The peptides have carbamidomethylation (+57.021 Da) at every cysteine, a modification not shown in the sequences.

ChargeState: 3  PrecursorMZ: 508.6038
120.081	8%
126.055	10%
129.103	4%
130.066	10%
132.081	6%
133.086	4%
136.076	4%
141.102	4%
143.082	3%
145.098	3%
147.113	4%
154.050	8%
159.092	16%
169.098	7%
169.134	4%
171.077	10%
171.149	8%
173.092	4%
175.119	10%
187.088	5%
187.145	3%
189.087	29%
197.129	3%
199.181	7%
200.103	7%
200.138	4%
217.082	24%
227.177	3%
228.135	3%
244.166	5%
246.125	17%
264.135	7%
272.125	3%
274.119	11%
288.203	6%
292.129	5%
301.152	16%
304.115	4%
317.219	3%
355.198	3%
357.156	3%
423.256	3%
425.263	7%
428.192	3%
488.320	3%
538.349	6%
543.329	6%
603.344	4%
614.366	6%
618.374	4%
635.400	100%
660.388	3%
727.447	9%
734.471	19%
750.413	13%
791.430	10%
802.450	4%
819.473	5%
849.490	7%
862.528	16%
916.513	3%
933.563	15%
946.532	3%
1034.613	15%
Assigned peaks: 175.12 -> y1, 288.20 -> y2, 425.26 -> y3, 538.35 -> y4, 635.40 -> y5, 734.47 -> y6, 862.53 -> y7, 933.56 -> y8, 1034.61 -> y9, 217.08 -> b2, 304.12 -> b3, 618.37 -> y5-NH3, 423.26 -> y7-NH3 2+, 189.09 -> a2, 145.10 -> int TA-CO, 169.13 -> int VP-CO, 173.09 -> int TA, 197.13 -> int VP, 200.10 -> int AQ, 200.14 -> int QV-CO, 228.14 -> int QV, 246.13 -> int SW-CO, 274.12 -> int SW, 301.15 -> int TAQ, 159.09 -> W immonium
Top candidate: SESWTAQVPLHLR (prob. 0.99)
Error: +0.2 ppm | Intensity explained: 61% | Protein: Protein PBN1 (SMACR_08100, A0A8S8ZMP2) | Location: 394-406 | Species: Sordaria macrospora | Neutral mass: 1522.790 Da | Residues the ladder does not order: S1-E2

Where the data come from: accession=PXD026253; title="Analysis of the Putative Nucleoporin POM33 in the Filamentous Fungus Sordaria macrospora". Taxon: Sordaria macrospora. Recorded for this sample: material: mycelium; medium: biomalt maize medium (BMM), liquid; time: 3 days growth; extract: anti-TagRFP-T pulldown, in-gel tryptic digest. Peptides were produced with trypsin as the protease. Mass spectrometer used: Q Exactive HF. Fragment m/z values are singly charged equivalents where a charge could be assigned, and as recorded otherwise.